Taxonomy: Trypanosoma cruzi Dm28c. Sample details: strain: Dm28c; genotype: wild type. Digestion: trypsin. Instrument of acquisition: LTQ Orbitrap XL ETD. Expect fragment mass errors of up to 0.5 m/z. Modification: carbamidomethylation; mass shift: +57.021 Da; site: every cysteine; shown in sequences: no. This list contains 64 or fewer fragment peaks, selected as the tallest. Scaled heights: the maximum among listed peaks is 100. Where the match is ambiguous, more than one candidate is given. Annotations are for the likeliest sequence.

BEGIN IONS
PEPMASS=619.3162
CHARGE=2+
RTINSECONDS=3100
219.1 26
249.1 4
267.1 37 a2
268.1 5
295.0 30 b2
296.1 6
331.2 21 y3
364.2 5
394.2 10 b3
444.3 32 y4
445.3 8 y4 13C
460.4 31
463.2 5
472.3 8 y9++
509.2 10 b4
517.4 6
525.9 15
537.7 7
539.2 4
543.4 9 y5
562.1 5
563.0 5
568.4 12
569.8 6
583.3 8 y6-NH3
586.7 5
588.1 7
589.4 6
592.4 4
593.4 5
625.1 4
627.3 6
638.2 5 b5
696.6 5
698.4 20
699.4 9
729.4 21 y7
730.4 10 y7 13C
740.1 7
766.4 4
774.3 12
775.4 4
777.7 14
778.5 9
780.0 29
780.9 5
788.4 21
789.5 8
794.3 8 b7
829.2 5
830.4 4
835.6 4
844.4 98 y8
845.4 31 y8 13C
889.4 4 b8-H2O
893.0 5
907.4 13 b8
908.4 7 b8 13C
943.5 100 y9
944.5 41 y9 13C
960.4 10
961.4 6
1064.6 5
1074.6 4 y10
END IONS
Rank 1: YMVDEGVLGVR (confidence 0.99)
PTMs: none | Elemental formula: C54H88N14O17S | Error: +0.5 ppm | Matched intensity: 58% | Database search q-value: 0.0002 | Protein: T-complex protein 1 subunit alpha (TCDM_02683, V5B5Q0) | Residues: 303-313 | Neutral mass: 1236.618 Da | Residues whose order the peaks leave open: G9-R11